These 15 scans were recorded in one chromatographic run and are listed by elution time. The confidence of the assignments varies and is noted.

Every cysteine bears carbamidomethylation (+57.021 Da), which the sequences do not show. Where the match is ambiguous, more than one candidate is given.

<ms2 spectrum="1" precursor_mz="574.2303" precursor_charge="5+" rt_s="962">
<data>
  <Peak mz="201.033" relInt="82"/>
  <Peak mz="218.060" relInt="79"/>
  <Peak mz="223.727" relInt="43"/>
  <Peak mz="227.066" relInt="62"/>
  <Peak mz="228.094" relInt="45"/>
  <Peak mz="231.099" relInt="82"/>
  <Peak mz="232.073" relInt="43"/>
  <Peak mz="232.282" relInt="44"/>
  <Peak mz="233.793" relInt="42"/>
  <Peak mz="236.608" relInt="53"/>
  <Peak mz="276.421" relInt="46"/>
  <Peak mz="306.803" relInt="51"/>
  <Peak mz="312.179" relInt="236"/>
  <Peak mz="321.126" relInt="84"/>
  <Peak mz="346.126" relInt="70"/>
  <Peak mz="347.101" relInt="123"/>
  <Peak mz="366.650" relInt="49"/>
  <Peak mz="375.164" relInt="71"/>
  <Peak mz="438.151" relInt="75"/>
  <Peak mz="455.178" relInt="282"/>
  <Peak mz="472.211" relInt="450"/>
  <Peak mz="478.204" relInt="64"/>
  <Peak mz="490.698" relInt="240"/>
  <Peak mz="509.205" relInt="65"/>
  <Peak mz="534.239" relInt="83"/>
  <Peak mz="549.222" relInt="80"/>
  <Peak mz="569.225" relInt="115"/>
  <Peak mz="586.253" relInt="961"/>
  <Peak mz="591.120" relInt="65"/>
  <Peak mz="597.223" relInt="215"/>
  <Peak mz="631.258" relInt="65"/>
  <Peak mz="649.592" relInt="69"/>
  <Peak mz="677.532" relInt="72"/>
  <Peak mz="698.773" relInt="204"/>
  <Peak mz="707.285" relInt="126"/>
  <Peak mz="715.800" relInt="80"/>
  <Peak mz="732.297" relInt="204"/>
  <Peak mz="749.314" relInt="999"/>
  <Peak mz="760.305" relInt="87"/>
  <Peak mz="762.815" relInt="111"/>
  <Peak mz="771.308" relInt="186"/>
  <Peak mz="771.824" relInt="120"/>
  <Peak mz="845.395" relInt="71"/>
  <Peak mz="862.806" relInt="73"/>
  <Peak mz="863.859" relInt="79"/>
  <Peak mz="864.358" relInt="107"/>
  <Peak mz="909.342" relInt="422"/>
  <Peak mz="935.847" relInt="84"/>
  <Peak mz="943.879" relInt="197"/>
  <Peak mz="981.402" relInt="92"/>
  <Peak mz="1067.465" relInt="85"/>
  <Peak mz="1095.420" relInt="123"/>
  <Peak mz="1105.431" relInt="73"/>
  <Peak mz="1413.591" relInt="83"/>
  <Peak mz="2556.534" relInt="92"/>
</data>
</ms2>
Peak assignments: 312.179 y2, 472.211 y3, 236.608 y3++, 586.253 y4, 749.314 y5, 375.164 y5++, 909.342 y6, 455.178 y6++, 490.698 y7++, 1095.420 y8, 218.060 b2, 347.101 b3, 1413.591 b12, 707.285 b12++, 771.308 b13++, 943.879 b16++, 228.094 y3-NH3++, 569.225 y4-NH3, 732.297 y5-NH3, 366.650 y5-NH3++, 862.806 y13-H2O++, 698.773 b12-NH3++, 762.815 b13-NH3++, 231.099 int TE, 346.126 int TED
Hits:
1) CGEQGHIARDCEQTEDACYNCHR at M+1 (prob. 99%)
PTMs: only the fixed ones
Order taken from the database: C1-G2, Q4-E12, T14-E15, H22-R23

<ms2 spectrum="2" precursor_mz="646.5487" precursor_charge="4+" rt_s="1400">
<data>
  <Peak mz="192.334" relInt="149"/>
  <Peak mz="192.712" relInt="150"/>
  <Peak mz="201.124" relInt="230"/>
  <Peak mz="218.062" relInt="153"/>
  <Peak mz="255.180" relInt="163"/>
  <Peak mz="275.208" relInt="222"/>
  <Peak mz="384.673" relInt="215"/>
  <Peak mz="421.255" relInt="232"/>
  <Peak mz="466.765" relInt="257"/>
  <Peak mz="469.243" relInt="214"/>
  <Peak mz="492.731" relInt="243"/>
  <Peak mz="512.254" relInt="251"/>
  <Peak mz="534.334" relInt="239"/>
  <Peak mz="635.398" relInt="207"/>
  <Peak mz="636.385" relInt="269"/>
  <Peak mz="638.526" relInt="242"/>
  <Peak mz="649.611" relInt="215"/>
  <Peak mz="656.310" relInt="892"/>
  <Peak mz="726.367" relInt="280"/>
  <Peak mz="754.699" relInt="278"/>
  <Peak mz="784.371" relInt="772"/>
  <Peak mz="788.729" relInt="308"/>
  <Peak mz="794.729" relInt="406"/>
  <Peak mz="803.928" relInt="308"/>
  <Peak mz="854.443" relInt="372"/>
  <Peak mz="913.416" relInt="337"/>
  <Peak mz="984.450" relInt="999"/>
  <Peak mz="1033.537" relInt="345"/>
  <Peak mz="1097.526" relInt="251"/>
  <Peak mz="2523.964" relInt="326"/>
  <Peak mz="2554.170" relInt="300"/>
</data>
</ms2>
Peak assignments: 512.254 y4, 656.310 y6, 784.371 y7, 913.416 y8, 984.450 y9, 492.731 y9++, 1097.526 y10
Hits:
1) SAKHWELTGEGCEIAEQGSHEAR at M+1 (prob. 90%)
PTMs: only the fixed ones
Order taken from the database: S1-E13, G18-S19, H20-R23

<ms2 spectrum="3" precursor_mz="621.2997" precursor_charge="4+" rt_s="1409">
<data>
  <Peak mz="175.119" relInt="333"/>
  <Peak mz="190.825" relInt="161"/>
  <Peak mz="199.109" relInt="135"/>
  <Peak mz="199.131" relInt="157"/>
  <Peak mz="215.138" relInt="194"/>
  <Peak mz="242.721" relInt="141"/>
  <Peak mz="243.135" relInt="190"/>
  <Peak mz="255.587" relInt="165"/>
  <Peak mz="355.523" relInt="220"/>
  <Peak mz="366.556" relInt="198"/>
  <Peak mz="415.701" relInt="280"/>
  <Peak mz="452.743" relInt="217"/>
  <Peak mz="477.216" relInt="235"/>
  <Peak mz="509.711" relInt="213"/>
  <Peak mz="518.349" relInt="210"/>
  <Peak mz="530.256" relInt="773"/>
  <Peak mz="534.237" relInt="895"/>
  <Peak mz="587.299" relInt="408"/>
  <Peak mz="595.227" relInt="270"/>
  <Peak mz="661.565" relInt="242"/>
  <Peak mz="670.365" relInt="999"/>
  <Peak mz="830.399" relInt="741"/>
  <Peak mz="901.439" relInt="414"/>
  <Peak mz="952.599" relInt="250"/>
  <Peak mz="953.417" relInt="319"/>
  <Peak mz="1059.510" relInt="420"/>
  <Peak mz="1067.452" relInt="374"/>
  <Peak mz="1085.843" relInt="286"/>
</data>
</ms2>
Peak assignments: 175.119 y1, 670.365 y5, 830.399 y6, 415.701 y6++, 901.439 y7, 1059.510 y9, 530.256 y9++, 953.417 b9, 477.216 b9++, 1067.452 b10, 534.237 b10++, 215.138 int IE-CO, 243.135 int IE
Hits:
1) TGVHHYSGNNIELGTACGKYFR at M+1 (prob. 90%)
PTMs: only the fixed ones
Order taken from the database: T1-N9, I11-L13, G14-T15, G18-F21

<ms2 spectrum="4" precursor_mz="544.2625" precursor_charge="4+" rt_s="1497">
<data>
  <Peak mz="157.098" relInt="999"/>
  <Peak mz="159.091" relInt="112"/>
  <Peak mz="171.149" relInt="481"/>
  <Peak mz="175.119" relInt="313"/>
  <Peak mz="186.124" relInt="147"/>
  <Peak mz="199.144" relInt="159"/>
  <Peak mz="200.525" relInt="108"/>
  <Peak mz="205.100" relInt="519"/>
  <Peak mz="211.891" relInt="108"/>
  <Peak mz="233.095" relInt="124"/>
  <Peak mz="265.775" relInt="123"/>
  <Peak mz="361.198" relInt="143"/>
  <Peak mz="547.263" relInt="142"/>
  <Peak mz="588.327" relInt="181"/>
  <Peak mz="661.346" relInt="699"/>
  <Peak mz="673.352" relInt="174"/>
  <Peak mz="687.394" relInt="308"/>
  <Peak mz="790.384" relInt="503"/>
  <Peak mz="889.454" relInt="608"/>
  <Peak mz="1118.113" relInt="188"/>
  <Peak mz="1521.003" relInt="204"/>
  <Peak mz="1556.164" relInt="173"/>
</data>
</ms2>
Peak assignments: 175.119 y1, 361.198 y2, 588.327 y4, 687.394 y5, 673.352 y12++, 233.095 b2, 205.100 a2, 159.091 imm W
Hits:
1) TMAAQHGMVDDGSGKVQVWR at M+1 (prob. 90%)
PTMs: none
Order taken from the database: T1-M2, A3-M8, V9-K15, Q17-V18

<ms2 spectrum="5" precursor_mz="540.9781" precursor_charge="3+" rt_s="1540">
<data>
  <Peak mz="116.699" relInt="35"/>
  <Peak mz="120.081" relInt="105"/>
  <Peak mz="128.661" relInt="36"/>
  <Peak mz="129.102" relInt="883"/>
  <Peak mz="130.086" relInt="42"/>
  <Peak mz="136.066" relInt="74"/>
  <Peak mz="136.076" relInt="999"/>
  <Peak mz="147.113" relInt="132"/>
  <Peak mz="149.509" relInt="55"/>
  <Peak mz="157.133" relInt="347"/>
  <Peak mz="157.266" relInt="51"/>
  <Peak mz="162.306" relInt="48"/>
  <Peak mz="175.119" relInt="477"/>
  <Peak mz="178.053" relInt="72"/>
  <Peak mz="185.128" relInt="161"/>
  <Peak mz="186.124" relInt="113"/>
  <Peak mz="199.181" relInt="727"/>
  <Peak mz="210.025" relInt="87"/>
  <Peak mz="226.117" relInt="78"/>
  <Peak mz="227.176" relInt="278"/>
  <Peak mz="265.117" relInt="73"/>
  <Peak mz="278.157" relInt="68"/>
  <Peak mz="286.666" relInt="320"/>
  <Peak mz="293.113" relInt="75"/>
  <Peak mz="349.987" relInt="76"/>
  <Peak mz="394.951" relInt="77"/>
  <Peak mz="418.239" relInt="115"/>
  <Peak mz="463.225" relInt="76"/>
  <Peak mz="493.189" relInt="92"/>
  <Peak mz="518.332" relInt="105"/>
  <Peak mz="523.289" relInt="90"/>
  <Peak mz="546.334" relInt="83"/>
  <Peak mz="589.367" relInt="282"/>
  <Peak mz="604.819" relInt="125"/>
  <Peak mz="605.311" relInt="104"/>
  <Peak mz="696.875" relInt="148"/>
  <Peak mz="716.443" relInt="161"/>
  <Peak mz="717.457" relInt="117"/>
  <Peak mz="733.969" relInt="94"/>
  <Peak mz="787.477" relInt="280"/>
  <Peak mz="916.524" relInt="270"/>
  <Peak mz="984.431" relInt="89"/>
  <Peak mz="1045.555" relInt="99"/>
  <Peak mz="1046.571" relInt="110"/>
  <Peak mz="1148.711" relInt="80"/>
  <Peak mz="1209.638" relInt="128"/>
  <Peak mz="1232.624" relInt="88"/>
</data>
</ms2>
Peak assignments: 175.119 y1, 418.239 y3, 546.334 y4, 716.443 y6, 787.477 y7, 916.524 y8, 1045.555 y9, 523.289 y9++, 604.819 y10++, 696.875 y12++, 227.176 b2, 199.181 a2, 157.133 int IA-CO, 185.128 int IA, 265.117 int YE-CO, 293.113 int YE, 136.076 imm Y
Hits:
1) IIALYEEAGIKKDR at M+2 (prob. 99%)
PTMs: none
Order taken from the database: A3-L4, G9-I10, K12-D13

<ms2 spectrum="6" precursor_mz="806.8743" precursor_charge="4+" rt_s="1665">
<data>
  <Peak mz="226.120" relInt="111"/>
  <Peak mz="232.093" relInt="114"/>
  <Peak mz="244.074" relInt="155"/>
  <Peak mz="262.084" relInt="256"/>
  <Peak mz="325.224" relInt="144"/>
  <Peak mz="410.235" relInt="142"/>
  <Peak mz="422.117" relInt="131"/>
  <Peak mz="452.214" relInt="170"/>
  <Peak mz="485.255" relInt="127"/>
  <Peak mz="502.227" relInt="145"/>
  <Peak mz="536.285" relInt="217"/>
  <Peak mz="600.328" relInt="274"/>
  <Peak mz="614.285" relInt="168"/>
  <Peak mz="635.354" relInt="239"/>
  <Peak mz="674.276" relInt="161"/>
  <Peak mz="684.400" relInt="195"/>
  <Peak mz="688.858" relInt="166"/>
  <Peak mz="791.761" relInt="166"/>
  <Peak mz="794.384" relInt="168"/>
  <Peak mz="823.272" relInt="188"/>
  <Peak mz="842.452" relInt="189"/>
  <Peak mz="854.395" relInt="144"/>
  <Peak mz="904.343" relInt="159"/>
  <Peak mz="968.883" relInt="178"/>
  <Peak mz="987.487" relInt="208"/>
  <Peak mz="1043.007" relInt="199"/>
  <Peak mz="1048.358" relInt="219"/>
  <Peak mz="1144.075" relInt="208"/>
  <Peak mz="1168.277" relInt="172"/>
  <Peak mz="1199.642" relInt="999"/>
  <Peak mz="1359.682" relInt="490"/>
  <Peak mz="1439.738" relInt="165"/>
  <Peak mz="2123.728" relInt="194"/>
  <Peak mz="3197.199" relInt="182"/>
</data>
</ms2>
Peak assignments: 536.285 y4, 635.354 y5, 1199.642 y10, 600.328 y10++, 1359.682 y11, 842.452 y14++, 1144.075 y19++, 262.084 b2, 422.117 b3, 823.272 b7, 244.074 b2-H2O, 226.120 int PQ, 325.224 int PVK, 452.214 int PPQE, 485.255 int PVKC
Hits:
1) CTCNADTLSVQCEPVKCPPQEIVTCKK at M+2 (prob. 90%)
PTMs: only the fixed ones
Order taken from the database: C1-T2, N4-T7, S9-E13, P14-K16, P18-I22, T24-K27

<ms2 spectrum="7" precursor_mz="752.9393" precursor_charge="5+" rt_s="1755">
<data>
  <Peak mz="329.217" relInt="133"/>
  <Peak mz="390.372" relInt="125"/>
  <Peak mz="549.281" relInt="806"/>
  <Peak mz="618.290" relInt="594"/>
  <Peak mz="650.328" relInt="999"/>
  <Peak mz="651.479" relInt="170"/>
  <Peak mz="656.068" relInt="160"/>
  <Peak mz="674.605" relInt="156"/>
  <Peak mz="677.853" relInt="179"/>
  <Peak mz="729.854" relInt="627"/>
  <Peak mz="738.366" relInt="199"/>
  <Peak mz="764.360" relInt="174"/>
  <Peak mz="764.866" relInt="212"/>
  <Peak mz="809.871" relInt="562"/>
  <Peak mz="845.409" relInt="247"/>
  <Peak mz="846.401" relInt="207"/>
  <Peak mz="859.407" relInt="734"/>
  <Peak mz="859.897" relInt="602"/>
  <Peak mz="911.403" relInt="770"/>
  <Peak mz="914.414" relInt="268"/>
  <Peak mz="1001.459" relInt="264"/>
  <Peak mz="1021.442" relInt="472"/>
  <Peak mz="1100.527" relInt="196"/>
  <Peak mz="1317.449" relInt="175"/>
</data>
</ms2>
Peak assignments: 549.281 y4, 650.328 y5, 911.403 y7, 1021.442 y18++, 329.217 b3, 618.290 b5, 729.854 b12++, 809.871 b13++, 859.407 b14++
Hits:
1) SKLECPVFRPEDCVPGTEKTDANGCCTTCTLR at M+2 (prob. 90%)
PTMs: only the fixed ones
Order taken from the database: S1-L3, E4-C5, P6-D12, P15-C25, C26-T27, C29-R32

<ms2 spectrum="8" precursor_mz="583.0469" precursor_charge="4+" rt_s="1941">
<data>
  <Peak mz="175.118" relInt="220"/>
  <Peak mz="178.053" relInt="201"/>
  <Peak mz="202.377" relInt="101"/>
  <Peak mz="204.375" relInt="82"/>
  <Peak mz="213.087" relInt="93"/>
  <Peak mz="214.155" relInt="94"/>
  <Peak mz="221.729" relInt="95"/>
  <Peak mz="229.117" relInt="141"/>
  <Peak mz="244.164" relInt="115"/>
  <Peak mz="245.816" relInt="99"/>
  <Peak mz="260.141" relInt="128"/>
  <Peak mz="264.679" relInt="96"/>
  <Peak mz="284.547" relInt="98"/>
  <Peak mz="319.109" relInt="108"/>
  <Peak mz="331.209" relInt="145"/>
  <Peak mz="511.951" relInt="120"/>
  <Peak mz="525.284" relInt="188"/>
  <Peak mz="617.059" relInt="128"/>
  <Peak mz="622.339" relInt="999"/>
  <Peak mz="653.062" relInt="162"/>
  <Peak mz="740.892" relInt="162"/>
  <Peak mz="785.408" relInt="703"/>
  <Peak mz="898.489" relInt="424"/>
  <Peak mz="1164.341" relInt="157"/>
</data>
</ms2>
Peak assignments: 175.118 y1, 331.209 y3, 525.284 y5, 622.339 y6, 785.408 y7, 898.489 y8, 740.892 y13++, 260.141 b2, 229.117 int VE
Hits:
1) MKVELCSFSGYKIYPGHGVR at M+1 (prob. 90%)
PTMs: only the fixed ones
Order taken from the database: M1-K2, V3-S7, F8-K12, G16-H17, G18-V19

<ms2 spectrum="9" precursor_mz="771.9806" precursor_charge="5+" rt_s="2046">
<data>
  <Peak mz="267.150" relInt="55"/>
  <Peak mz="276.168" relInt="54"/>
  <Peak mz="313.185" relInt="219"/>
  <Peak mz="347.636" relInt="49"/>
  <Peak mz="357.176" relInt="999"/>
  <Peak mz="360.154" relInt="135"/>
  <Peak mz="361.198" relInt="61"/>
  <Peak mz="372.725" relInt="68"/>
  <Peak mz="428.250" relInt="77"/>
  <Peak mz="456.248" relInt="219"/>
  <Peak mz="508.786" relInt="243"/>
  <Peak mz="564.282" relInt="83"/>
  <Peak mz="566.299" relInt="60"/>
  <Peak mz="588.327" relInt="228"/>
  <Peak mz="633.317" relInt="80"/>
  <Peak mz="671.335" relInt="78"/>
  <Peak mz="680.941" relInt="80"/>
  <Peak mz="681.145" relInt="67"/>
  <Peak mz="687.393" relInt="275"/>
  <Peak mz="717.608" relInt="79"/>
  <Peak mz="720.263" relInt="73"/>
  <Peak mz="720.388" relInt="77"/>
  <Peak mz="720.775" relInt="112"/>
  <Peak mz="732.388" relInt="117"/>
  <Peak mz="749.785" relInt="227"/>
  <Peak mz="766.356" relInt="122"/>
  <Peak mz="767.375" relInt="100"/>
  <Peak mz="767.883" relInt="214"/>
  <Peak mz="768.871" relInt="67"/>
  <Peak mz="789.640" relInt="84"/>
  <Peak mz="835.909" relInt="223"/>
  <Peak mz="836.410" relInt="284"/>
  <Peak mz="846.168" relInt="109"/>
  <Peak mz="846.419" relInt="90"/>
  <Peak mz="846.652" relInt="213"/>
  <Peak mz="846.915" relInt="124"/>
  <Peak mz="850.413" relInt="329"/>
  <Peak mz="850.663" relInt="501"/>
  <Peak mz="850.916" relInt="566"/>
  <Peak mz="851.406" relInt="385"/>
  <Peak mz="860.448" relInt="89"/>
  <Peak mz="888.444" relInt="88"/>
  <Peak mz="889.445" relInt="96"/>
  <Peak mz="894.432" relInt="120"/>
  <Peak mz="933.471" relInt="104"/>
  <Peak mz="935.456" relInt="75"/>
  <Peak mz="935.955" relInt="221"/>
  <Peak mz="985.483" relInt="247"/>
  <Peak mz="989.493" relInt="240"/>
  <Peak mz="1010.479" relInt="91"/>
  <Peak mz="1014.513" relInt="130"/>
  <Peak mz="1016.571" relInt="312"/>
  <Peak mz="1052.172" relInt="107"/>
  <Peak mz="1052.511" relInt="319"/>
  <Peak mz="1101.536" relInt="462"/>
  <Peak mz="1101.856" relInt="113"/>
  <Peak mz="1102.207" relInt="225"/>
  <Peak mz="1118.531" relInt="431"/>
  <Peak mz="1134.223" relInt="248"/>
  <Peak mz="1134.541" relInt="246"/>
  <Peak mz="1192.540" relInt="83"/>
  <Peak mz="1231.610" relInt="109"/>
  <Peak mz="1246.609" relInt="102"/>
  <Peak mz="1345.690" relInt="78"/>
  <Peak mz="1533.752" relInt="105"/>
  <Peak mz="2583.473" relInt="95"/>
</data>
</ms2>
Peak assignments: 361.198 y2, 588.327 y4, 687.393 y5, 1016.571 y9, 508.786 y9++, 566.299 y10++, 1246.609 y11, 1345.690 y12, 1533.752 y14, 767.375 y14++, 835.909 y15++, 935.955 y17++, 985.483 y18++, 1101.536 y20++, 1052.511 y29+++, 357.176 b3, 456.248 b4, 428.250 y7-NH3++, 360.154 int PFD, 767.883 y14++ isotope, 836.410 y15++ isotope
Hits:
1) VEQVPFDSSALHTNKTMVAQ[+0.9840]HGMVDDGSGKVQVWR at M+1 (prob. 55%)
2) VEQVPFDSSALHTNKTMVAQHGMVDDGSGKVQVWR at M+2 (prob. 30%)
Deamidation and a 13C precursor both add about 1 Da.

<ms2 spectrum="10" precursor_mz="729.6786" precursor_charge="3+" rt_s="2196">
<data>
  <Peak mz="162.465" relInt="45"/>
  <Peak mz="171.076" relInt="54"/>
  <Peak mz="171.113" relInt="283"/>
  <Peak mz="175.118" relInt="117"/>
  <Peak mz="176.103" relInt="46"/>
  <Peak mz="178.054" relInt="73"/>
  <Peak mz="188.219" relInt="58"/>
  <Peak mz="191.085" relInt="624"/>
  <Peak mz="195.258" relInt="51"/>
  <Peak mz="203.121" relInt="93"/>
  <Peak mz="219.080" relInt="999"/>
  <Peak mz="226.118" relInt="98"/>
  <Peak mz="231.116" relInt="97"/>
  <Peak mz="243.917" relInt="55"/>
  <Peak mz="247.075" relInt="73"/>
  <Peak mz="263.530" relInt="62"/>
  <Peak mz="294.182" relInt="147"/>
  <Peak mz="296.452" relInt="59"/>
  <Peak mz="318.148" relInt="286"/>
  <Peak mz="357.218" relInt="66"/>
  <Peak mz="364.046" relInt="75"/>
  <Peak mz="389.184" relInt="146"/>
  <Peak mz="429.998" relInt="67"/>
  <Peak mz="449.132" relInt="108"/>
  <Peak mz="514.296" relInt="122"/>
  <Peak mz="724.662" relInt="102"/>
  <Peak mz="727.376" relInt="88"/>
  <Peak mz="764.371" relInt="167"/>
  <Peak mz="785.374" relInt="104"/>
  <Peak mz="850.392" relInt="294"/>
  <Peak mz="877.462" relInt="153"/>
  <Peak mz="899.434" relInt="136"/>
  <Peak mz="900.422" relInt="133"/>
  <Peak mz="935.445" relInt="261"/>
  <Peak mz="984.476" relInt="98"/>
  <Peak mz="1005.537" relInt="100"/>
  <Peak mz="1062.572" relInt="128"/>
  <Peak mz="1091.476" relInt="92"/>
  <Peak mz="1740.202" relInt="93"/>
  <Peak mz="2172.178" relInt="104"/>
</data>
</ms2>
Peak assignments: 294.182 y2, 764.371 y6, 877.462 y7, 1005.537 y8, 1062.572 y9, 899.434 y16++, 984.476 y18++, 219.080 b2, 318.148 b3, 389.184 b4, 191.085 a2, 171.113 int VA, 203.121 int MV-CO, 231.116 int MV, 247.075 int MD, 449.132 int MDSD
Hits:
1) SMVAVMDSDSTGKLGFHEFK at M+1 (prob. 90%)
PTMs: none
Order taken from the database: S1-M2, V5-T11, G15-E18, F19-K20

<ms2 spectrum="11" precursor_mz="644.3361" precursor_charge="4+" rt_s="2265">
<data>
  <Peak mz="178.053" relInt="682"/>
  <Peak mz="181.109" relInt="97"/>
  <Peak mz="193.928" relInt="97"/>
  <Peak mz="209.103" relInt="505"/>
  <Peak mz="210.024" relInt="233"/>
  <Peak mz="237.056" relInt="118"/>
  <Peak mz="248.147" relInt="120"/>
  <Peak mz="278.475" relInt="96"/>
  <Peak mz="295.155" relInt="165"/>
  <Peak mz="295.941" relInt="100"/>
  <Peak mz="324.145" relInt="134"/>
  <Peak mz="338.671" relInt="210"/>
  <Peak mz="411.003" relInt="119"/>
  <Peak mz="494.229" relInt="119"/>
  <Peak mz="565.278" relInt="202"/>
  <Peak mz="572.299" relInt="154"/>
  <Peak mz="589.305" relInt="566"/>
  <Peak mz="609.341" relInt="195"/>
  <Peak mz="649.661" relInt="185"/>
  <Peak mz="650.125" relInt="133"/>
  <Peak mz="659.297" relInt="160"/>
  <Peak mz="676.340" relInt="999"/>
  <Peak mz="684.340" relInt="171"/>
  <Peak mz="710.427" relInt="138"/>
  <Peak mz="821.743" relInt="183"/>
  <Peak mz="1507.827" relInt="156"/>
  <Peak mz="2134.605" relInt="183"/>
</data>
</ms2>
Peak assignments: 589.305 y6, 295.155 y6++, 676.340 y7, 338.671 y7++, 209.103 b2, 565.278 b6, 572.299 y12-H2O++, 181.109 a2
Hits:
1) AHEGGIFSLCVLKDGTLVSGGGKDR at M+1 (prob. 60%)

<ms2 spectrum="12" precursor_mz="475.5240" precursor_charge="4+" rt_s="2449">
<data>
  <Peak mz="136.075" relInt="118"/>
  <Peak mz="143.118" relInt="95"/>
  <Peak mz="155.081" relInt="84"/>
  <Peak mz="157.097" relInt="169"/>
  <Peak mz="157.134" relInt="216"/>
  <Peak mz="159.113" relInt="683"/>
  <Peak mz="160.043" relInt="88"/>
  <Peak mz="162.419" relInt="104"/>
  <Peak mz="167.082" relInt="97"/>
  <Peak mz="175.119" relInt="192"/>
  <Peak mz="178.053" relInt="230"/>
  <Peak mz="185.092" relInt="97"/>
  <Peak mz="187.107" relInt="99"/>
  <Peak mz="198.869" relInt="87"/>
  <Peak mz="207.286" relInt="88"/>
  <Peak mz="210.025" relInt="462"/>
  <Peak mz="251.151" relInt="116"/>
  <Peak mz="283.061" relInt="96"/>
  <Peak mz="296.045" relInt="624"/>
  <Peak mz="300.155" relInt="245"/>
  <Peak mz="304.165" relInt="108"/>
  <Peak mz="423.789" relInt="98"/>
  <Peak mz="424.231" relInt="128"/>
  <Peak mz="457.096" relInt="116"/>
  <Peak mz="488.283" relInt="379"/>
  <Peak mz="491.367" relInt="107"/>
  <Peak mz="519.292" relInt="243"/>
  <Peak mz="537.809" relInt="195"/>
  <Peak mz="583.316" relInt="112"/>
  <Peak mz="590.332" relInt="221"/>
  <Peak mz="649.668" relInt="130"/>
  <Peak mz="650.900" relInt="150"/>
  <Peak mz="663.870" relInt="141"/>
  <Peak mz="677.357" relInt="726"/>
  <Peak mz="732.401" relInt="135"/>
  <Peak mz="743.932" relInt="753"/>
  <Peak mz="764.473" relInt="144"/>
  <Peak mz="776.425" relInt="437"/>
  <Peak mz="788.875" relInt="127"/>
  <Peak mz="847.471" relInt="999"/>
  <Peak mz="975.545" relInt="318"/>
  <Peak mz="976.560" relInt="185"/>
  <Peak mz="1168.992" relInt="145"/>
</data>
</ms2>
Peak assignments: 175.119 y1, 304.165 y2, 519.292 y4, 590.332 y5, 677.357 y6, 776.425 y7, 847.471 y8, 424.231 y8++, 975.545 y9, 488.283 y9++, 537.809 y10++, 650.900 y12++, 743.932 y14++, 155.081 int GP, 157.097 int VG, 159.113 int SV-CO, 167.082 int PS-H2O, 185.092 int PS, 187.107 int SV, 300.155 int GEL
Hits:
1) AGPSVGELIVKAVSASKER at M+1 (prob. 99%)
PTMs: none
Order taken from the database: A1-V5, G6-E7, S16-K17

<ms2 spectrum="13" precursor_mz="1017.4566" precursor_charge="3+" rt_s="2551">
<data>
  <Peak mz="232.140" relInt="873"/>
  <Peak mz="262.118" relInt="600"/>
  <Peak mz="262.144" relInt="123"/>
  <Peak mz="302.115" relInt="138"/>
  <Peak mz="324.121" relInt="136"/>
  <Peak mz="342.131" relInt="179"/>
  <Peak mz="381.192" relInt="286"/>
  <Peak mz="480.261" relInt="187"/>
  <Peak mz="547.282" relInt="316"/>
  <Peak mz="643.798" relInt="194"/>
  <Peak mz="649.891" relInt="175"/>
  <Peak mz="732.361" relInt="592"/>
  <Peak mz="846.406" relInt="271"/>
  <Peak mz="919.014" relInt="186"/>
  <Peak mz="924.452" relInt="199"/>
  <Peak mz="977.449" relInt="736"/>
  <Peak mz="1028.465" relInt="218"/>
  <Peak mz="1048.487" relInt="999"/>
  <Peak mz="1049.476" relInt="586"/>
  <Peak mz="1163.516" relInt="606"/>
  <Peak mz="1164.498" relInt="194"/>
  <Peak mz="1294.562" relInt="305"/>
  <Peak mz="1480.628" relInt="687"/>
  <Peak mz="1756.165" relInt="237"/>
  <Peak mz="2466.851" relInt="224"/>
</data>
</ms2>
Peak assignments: 232.140 y2, 547.282 y5, 732.361 y7, 846.406 y8, 977.449 y9, 1048.487 y10, 1163.516 y11, 1294.562 y12, 1480.628 y14, 262.118 b3, 1028.465 b9, 324.121 int PED-H2O, 342.131 int PED
Hits:
1) GFGFVKYDNPEDAKDAMDAMNGQSLDGR at M+2 (prob. 90%)
PTMs: none
Order taken from the database: G1-G3, F4-N9, P10-K14, D15-A16, G22-Q23, S24-D26, G27-R28

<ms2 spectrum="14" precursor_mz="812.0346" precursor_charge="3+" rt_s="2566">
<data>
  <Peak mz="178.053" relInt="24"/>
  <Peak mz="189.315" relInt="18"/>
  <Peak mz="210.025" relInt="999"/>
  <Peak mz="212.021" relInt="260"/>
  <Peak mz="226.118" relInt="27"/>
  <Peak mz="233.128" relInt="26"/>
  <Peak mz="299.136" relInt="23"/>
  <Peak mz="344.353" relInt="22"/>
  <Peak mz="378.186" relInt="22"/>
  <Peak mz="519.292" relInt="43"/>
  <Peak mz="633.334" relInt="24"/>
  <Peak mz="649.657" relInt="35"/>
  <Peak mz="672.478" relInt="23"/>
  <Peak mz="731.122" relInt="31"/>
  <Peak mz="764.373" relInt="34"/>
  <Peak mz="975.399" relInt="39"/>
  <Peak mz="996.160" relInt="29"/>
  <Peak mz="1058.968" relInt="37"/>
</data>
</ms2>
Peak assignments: 519.292 y4, 633.334 y5, 764.373 y6, 1058.968 y17++, 975.399 b10, 299.136 b4-H2O
Hits:
1) GSTAGGCRNNPYTFWMNPQFK at M+1 (prob. 90%)
PTMs: only the fixed ones
Order taken from the database: G1-A4, G5-N10, P11-W15, P18-K21

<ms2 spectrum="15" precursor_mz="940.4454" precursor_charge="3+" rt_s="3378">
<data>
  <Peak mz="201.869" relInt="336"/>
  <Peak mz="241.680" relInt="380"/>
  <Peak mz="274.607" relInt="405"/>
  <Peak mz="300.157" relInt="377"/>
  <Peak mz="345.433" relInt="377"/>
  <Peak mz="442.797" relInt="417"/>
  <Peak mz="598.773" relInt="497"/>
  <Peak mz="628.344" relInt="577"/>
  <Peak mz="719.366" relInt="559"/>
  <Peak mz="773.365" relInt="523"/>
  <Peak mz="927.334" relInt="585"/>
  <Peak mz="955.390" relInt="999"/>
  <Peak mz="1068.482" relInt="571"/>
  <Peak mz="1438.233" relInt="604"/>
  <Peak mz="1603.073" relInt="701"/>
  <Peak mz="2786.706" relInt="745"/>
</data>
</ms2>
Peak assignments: 719.366 y6, 955.390 b8, 1068.482 b9, 598.773 b10++
Hits:
1) NTHCIEEALQMANQFAQLKLSENE at M+1 (prob. 60%)

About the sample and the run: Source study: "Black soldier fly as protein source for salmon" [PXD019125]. Species sampled: Salmo salar. Recorded for this sample: material: skin mucus; time: 7 weeks of feeding. Digestion: trypsin. How were the spectra acquired? On Q Exactive, using HCD.